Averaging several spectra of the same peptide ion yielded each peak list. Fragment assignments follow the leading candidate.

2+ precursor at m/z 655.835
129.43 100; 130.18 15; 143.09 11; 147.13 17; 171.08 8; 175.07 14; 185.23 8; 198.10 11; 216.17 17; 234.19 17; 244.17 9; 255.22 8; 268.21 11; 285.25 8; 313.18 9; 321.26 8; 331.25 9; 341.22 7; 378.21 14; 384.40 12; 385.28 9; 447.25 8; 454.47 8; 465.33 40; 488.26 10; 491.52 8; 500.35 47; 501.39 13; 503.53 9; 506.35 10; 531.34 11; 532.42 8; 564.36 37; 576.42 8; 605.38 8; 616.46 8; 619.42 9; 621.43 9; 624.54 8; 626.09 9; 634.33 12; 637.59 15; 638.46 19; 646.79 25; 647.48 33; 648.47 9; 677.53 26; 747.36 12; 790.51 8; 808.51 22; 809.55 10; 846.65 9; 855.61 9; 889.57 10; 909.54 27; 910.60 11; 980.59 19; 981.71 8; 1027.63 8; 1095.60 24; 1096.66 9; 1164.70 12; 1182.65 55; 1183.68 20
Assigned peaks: 147.13 = y1; 198.10 = b2-H2O; 216.17 = b2; 234.19 = y2; 313.18 = b3-H2O; 321.26 = y3; 331.25 = b3; 378.21 = y4; 447.25 = y5-H2O; 465.33 = y5; 564.36 = y6; 634.33 = b6; 646.79 = prec-H2O++; 677.53 = y7; 747.36 = b7; 790.51 = y8-H2O; 808.51 = y8; 809.55 = y8 M+1; 846.65 = b8; 909.54 = y9; 910.60 = y9 M+1; 980.59 = y10; 981.71 = y10 M+1; 1095.60 = y11; 1096.66 = y11 M+1; 1164.70 = b12; 1182.65 = y12; 1183.68 = y12 M+1
Top hit: KSDATMIVSGSSK
Estimated confidence: confident
PTMs: none | Chemical formula: C53H95N15O21S | Cleavages seen: 12 of 12 | Stretches of unproven order: none

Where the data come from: This one is from Zea mays. Fragmentation was done with HCD. Fragments were measured at unit resolution, so match them within 0.5 m/z.